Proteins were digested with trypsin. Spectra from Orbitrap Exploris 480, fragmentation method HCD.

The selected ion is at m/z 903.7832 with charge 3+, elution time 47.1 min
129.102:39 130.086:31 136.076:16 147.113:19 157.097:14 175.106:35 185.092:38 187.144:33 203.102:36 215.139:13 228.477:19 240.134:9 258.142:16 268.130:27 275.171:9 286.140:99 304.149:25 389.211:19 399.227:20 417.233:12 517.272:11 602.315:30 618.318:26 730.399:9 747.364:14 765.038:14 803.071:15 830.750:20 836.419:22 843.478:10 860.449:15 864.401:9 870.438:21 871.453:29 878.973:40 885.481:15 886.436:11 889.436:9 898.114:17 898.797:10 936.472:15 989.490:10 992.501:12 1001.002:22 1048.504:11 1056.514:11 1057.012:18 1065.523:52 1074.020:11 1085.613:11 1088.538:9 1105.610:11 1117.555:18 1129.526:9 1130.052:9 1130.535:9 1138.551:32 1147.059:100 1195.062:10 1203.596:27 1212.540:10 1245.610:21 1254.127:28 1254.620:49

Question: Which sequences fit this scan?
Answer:
- TTTIYEEDKRNLQQELETQNQK, probability 99%

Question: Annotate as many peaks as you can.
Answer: 147.113 y1+ | 275.171 y2+ | 389.211 y3+ | 517.272 y4+ | 618.318 y5+ | 747.364 y6+ | 860.449 y7+ | 989.490 y8+ | 1117.555 y9+ | 1245.610 y10+ | 878.973 y14++ | 936.472 y15++ | 1001.002 y16++ | 1065.523 y17++ | 1147.059 y18++ | 1203.596 y19++ | 1254.127 y20++ | 836.419 y20+++ | 203.102 b2+ | 304.149 b3+ | 417.233 b4+ | 129.102 y1-H2O+ | 130.086 y1-NH3+ | 258.142 y2-NH3+ | 992.501 y16-NH3++ | 1056.514 y17-H2O++ | 1057.012 y17-NH3++ | 1138.551 y18-NH3++ | 185.092 b2-H2O+ | 286.140 b3-H2O+ | 399.227 b4-H2O+ | 175.106 a2+ | 898.114 prec-NH3+++ | 187.144 internal-TI-CO | 215.139 internal-TI | 136.076 Y immonium | 1254.620 y20++ 13C